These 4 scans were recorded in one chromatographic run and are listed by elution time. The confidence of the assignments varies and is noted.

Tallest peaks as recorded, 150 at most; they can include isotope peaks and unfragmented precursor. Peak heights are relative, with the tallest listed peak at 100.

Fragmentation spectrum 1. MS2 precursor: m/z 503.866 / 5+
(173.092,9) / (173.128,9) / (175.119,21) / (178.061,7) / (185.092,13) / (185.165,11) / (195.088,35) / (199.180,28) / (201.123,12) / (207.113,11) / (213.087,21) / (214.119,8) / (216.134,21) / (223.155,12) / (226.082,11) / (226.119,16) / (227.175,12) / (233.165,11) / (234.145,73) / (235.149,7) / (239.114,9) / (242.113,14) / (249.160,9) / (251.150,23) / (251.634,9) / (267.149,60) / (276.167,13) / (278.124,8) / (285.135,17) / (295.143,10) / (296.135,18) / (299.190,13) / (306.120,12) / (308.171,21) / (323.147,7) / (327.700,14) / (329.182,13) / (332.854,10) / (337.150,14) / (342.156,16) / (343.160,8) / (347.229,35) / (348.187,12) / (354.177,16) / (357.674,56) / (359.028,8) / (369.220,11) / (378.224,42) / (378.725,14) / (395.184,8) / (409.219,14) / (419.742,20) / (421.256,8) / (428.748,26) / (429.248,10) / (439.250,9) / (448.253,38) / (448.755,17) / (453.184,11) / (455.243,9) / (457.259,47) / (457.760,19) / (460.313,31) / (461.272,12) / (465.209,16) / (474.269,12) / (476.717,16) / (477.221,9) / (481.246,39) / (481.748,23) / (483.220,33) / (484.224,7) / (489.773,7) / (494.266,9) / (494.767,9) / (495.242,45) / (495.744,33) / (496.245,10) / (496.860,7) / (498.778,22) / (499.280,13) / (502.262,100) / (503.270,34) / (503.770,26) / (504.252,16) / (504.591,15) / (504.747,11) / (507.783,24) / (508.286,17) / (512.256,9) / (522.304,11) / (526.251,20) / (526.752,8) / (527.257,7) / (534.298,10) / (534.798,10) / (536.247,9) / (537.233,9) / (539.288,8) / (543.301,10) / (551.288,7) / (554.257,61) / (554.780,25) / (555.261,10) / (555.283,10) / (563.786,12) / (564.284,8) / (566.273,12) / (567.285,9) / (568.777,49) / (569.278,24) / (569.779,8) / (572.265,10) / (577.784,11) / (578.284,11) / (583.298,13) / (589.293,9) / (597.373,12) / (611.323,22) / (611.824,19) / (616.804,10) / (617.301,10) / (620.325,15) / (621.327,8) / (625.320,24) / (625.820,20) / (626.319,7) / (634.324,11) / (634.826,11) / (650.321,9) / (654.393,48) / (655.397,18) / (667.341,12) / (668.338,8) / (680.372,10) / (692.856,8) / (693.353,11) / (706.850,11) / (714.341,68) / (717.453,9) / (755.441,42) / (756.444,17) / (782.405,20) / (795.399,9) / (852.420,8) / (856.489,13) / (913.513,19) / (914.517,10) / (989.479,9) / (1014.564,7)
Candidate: ENKEALQGHFLYATGTTGHLLSK
How sure: very strong
Chemical formula: C112H175N31O35
Theoretical neutral mass: 2514.2867 Da
Organism: Aliivibrio salmonicida
Fragment assignments: y2 at 234.145; b5-H2O at 554.257; b10-H2O++ at 568.777; y6 at 654.393; y9++ at 457.259; b9-H2O++ at 495.242; y7++ at 378.224; y7 at 755.441; y9-H2O++ at 448.253; int(GH) at 195.088; y3 at 347.229; b9-H2O++ M+1 at 495.744; b4-H2O at 483.220; y4 at 460.313; int(LL-CO) at 199.180; y8++ at 428.748; b10-H2O++ M+1 at 569.278; y10++ at 507.783; b11-H2O++ at 625.320; int(HL) at 251.150; y10-H2O++ at 498.778; y2-H2O at 216.134; int(GHL) at 308.171; b11-H2O++ M+1 at 625.820; y8-H2O++ at 419.742; y9 at 913.513; y9++ M+1 at 457.760; y6 M+1 at 655.397; int(TGH) at 296.135; int(HF) at 285.135; y9-H2O++ M+1 at 448.755; y10++ M+1 at 508.286; y7 M+1 at 756.444; b3-H2O at 354.177; int(GHF) at 342.156; y6++ at 327.700; b4-H2O++ at 242.113; y7++ M+1 at 378.725; int(TGHL) at 409.219; y5++ at 299.190; int(KEA) at 329.182; y8 at 856.489; y10-H2O++ M+1 at 499.280; y5 at 597.373; int(LS) at 201.123; b6-H2O at 667.341; int(HL-CO) at 223.155; int(LL) at 227.175; b2-H2O at 226.082; b10++ M+1 at 578.284; b11++ at 634.324; b10++ at 577.784; b12-H2O++ at 706.850; y7-H2O++ at 369.220; b11++ M+1 at 634.826; y9 M+1 at 914.517; b9-H2O++ M+2 at 496.245; y11-H2O++ M+1 at 534.798; b5-H2O M+1 at 555.261; y11++ at 543.301; b5 at 572.265; y8++ M+1 at 429.248; y11-H2O++ at 534.298; int(GHFL) at 455.243; int(AT) at 173.092; b9-H2O at 989.479; b7-H2O at 795.399; int(LS-CO) at 173.128; b5-NH3++ at 278.124; b8-H2O at 852.420; b6-H2O M+1 at 668.338; b10-H2O++ M+2 at 569.779; int(GHLL) at 421.256; b4-H2O M+1 at 484.224; y10 at 1014.564; y2 M+1 at 235.149; int(QGH) at 323.147; b11-H2O++ M+2 at 626.319

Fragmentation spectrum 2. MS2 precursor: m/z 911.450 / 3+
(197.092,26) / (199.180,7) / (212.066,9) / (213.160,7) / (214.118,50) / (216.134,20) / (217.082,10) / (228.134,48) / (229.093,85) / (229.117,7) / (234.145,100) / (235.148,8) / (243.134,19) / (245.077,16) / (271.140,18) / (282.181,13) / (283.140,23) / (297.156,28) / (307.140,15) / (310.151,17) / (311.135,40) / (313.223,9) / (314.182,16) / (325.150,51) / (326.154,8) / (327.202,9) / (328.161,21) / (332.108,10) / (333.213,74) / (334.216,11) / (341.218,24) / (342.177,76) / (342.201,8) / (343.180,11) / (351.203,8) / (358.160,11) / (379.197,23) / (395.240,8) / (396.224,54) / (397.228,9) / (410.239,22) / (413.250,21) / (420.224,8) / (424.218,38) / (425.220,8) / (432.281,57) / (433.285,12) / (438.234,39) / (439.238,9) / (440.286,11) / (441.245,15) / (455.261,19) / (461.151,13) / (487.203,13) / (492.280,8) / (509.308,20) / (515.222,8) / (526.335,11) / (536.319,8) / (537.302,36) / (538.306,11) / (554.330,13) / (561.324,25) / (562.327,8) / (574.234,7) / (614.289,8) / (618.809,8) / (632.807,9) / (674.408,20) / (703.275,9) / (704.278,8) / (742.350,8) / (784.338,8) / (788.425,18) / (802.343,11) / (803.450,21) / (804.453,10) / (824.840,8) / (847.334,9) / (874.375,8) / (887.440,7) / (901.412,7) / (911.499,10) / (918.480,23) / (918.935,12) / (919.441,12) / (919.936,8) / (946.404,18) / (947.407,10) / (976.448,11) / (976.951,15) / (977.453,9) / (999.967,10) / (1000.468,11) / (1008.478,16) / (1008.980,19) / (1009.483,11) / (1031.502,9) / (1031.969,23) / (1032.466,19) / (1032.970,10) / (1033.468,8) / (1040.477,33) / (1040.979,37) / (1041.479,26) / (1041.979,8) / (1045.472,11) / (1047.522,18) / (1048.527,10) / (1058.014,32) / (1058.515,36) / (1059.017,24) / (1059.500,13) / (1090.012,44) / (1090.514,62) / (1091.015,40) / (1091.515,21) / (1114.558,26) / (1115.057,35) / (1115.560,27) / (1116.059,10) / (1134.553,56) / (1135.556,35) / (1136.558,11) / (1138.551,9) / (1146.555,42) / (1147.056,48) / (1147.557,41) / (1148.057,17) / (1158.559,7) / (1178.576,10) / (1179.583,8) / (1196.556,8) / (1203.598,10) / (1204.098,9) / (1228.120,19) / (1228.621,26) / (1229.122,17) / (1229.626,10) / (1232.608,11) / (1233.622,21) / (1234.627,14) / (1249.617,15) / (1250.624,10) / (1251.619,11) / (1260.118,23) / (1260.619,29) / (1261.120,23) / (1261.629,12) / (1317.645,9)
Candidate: VNGGLLVQDRDQGM(+15.99)VSEDELEVVSK
How sure: very strong
Chemical formula: C113H190N32O44S
Theoretical neutral mass: 2731.3334 Da
Organism: Aliivibrio salmonicida
Fragment assignments: y2 at 234.145; int(NGG) at 229.093; int(NGGL) at 342.177; y3 at 333.213; y19++ M+1 at 1090.514; y4 at 432.281; y10 at 1134.553; b2 at 214.118; y20++ M+1 at 1147.056; int(VQ) at 228.134; y19++ at 1090.012; y20++ at 1146.555; y20++ M+2 at 1147.557; y19++ M+2 at 1091.015; b4-NH3 at 311.135; b5-NH3 at 424.218; y18++ M+1 at 1040.979; y19-CH4SO++ M+1 at 1058.515; b6-NH3 at 537.302; y20-CH4SO++ M+1 at 1115.057; y10 M+1 at 1135.556; y18++ at 1040.477; y19-CH4SO++ at 1058.014; y23++ M+1 at 1260.619; y20-CH4SO++ M+2 at 1115.560; y18++ M+2 at 1041.479; b2-NH3 at 197.092; y20-CH4SO++ at 1114.558; y23-CH4SO++ M+1 at 1228.621; y5 at 561.324; int(LVQ) at 341.218; y19-CH4SO++ M+2 at 1059.017; y23++ M+2 at 1261.120; y23++ at 1260.118; y18-NH3++ at 1031.969; y8 at 918.480; y7 at 803.450; b4 at 328.161; y19++ M+3 at 1091.515; y11 at 1233.622; a5 at 413.250; y2-H2O at 216.134; y6 at 674.408; y23-CH4SO++ at 1228.120; y18-CH4SO++ M+1 at 1008.980; y18-NH3++ M+1 at 1032.466; int(EL) at 243.134; y9 at 1047.522; b3 at 271.140; y23-CH4SO++ M+2 at 1229.122; b4-H2O at 310.151; y20++ M+3 at 1148.057; y18-CH4SO++ at 1008.478; int(ED) at 245.077; b5 at 441.245; y17++ M+1 at 976.951; y11 M+1 at 1234.627; int(SEDE) at 461.151; b6 at 554.330; int(EDEL) at 487.203; y23++ M+3 at 1261.629; y4 M+1 at 433.285; y16++ M+1 at 919.441; y16++ at 918.935; a6 at 526.335; y10 M+2 at 1136.558; y17++ at 976.448; int(NGGL) M+1 at 343.180; y18-CH4SO++ M+2 at 1009.483; y3 M+1 at 334.216; b6-NH3 M+1 at 538.306; int(DEL) at 358.160; y7 M+1 at 804.453; y9 M+1 at 1048.527; y18-NH3++ M+2 at 1032.970; int(SE) at 217.082; y20-CH4SO++ M+3 at 1116.059; y23-CH4SO++ M+3 at 1229.626; int(SED) at 332.108; y17++ M+2 at 977.453; y16++ M+2 at 919.936; y18++ M+3 at 1041.979; y18-NH3++ M+3 at 1033.468; b6-H2O at 536.319; int(LEV) at 342.201; y2 M+1 at 235.148; int(QDRD) at 515.222; y5 M+1 at 562.327; b5-NH3 M+1 at 425.220; int(EV) at 229.117; int(LV) at 213.160

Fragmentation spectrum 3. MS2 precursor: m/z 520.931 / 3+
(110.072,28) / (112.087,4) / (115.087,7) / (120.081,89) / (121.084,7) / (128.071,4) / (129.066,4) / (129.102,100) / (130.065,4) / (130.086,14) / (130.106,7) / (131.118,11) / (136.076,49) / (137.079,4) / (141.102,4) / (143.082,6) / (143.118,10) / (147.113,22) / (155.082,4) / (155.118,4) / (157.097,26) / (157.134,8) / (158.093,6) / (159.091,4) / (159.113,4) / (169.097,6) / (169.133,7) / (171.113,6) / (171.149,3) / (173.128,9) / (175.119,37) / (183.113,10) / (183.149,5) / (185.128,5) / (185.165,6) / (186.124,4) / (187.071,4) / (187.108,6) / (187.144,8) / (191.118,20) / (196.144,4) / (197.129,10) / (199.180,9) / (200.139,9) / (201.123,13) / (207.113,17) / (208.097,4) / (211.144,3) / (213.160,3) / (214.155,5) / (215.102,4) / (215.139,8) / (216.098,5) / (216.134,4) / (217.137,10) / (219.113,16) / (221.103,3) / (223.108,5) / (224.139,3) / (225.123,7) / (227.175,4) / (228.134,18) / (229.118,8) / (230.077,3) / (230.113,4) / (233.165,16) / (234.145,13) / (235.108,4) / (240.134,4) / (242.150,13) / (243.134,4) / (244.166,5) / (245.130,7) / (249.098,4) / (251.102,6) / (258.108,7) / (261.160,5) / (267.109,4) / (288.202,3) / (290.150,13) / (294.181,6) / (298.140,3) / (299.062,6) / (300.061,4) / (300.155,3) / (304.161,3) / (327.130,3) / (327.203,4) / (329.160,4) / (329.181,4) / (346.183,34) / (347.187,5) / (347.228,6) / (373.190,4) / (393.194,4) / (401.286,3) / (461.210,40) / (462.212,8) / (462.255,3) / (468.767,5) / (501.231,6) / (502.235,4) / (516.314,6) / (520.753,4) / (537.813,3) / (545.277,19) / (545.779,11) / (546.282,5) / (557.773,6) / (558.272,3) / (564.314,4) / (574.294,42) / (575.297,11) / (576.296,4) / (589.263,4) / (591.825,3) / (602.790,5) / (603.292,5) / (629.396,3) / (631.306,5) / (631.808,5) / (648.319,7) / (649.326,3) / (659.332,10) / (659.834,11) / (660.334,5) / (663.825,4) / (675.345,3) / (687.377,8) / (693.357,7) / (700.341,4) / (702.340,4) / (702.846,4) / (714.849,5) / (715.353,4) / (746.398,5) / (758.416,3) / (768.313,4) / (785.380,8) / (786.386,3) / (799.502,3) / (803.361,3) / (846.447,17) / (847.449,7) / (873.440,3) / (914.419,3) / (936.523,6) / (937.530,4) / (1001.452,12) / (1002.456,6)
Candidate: MLQESVDALLDNGR
How sure: strong
Chemical formula: C64H109N19O24S
Theoretical neutral mass: 1559.7614 Da
Organism: Aliivibrio salmonicida
Fragment assignments: y5 at 574.294; y4 at 461.210; y1 at 175.119; y3 at 346.183; y5 M+1 at 575.297; a2 at 217.137; y6 at 687.377; y4 M+1 at 462.212; b2 at 245.130; y1-NH3 at 158.093; y3 M+1 at 347.187; imm R-NH3 at 112.087; b3 at 373.190; y3-NH3 at 329.160; y5 M+2 at 576.296; b5 at 589.263; b7 at 803.361; y8 at 873.440; y7 at 758.416
Probably mixed in: GVAAFLSEHADDLSK/3 at m/z 520.59, with y1 at 147.113; b2 at 157.097; b3 at 228.134; y2 at 234.145; y3 at 347.228; y4 at 462.255; y6 at 648.319; y7 at 785.380; y8 at 914.419; y9 at 1001.452

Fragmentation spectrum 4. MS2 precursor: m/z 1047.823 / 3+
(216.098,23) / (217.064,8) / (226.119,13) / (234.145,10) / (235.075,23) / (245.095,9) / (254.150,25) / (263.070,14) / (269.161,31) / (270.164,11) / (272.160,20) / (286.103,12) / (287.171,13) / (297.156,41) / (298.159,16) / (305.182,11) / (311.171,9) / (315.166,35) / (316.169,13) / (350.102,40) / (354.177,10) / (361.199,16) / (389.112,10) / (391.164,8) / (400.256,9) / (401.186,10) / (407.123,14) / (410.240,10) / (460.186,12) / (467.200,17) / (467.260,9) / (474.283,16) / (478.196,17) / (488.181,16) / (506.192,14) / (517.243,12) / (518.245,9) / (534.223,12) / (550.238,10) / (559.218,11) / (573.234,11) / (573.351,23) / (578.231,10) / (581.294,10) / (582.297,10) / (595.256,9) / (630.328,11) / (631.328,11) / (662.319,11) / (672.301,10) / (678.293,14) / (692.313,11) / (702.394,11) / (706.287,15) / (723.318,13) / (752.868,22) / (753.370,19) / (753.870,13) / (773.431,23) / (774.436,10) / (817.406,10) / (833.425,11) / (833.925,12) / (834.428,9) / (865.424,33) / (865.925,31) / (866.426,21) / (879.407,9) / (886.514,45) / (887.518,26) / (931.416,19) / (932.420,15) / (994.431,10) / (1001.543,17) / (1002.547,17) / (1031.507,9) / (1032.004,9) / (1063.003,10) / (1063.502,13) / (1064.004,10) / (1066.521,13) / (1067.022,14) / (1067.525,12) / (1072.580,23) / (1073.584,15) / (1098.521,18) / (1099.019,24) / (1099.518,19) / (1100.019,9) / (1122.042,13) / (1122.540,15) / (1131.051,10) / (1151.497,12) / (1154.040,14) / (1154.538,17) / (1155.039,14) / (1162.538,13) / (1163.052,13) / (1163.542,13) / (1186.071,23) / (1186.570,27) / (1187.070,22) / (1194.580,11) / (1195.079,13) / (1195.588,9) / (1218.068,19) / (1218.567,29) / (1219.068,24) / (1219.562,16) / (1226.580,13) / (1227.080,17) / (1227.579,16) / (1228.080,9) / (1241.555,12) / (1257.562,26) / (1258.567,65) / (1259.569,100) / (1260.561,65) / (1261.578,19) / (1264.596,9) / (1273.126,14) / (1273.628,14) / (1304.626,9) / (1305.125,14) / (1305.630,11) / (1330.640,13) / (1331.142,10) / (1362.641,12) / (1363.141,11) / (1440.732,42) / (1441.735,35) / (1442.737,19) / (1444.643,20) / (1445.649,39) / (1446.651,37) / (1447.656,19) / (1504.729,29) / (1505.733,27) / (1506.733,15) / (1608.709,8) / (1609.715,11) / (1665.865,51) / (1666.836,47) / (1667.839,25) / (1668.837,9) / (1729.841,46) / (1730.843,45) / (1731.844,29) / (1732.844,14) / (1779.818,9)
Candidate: ALSM(+15.99)DGVQQANSGHPGAPMGM(+15.99)ADIAEVLWR
How sure: weak
Next best: ALSM(+15.99)DGVQQANSGHPGAPM(+15.99)GMADIAEVLWR - weak
The site of the modification is ambiguous.
Organism: Aliivibrio salmonicida
Fragment assignments for the first candidate: y16 at 1729.841; y16 M+1 at 1730.843; y7 at 886.514; y13-CH4SO at 1440.732; int(SM(+15.99)D) at 350.102; y13-CH4SO M+1 at 1441.735; y16++ at 865.424; y16++ M+1 at 865.925; y23-NH3++ M+1 at 1218.567; y13 at 1504.729; y16 M+2 at 1731.844; y13 M+1 at 1505.733; b13-H2O at 1257.562; y7 M+1 at 887.518; b3-H2O at 254.150; y23-NH3++ M+2 at 1219.068; y21++ M+1 at 1099.019; y6 at 773.431; y9 at 1072.580; y4 at 573.351; y13++ at 752.868; y16++ M+2 at 866.426; b3 at 272.160; y21++ M+2 at 1099.518; y13-CH4SO M+2 at 1442.737; y13++ M+1 at 753.370; y23-NH3++ at 1218.068; y21++ at 1098.521; y8 at 1001.543; y8 M+1 at 1002.547; y23++ M+1 at 1227.080; b12-CH4SO at 1154.538; y23-NH3++ M+3 at 1219.562; y2 at 361.199; y3 at 474.283; y23++ M+2 at 1227.579; y13 M+2 at 1506.733; y9 M+1 at 1073.584; y21-CH4SO++ M+1 at 1067.022; y25++ M+1 at 1305.125; int(SM(+15.99)DG) at 407.123; y22-NH3++ at 1154.040; y16 M+3 at 1732.844; y23++ at 1226.580; y21-CH4SO++ at 1066.521; y23-CH4SO++ M+1 at 1195.079; y13++ M+2 at 753.870; int(PGA) at 226.119; y20++ M+1 at 1063.502; y21-CH4SO++ M+2 at 1067.525; y16-CH4SO++ M+1 at 833.925; b5 at 534.223; y16-CH4SO++ at 833.425; y23-CH4SO++ at 1194.580; b6-H2O at 573.234; y5 at 702.394; y25++ M+2 at 1305.630; b4-H2O at 401.186; y20++ at 1063.003; y20++ M+2 at 1064.004; b7-H2O at 672.301; y6 M+1 at 774.436; y23++ M+3 at 1228.080; y21++ M+3 at 1100.019; y23-CH4SO++ M+2 at 1195.588; y25++ at 1304.626; y16-CH4SO++ M+2 at 834.428

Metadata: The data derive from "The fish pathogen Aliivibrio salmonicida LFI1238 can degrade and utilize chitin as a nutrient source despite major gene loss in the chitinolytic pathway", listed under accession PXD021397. Organism: Aliivibrio salmonicida LFI1238. The sample: strain: LFI1238; medium: minimal medium with 1% beta-chitin as sole carbon source; time: mid-exponential phase. Protease for the digest: trypsin. The instrument was Q Exactive, and the fragmentation method was HCD.